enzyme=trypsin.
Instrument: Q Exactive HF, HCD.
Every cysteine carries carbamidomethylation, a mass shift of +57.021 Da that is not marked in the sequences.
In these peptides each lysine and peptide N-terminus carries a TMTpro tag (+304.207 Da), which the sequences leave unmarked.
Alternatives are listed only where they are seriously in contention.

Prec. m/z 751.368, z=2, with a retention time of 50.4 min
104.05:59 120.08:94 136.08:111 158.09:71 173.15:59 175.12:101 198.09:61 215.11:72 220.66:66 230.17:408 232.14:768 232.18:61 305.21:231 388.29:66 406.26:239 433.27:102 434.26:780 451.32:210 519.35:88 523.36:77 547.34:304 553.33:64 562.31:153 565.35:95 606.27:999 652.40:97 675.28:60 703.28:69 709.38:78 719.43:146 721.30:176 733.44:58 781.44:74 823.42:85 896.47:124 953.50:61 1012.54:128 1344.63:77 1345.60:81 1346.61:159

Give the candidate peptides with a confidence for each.
TFVEN[+0.9840]GMADGR (confidence 99%)

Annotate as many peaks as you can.
175.12 (y1), 232.14 (y2), 606.27 (y6), 721.30 (y7), 406.26 (b1), 553.33 (b2), 652.40 (b3), 781.44 (b4), 896.47 (b5), 953.50 (b6), 158.09 (y1-NH3), 215.11 (y2-NH3), 703.28 (y7-H2O), 104.05 (Imm-M), 120.08 (Imm-F), 305.21 (whole tag)

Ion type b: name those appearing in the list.
b1, b2, b3, b4, b5 and b6.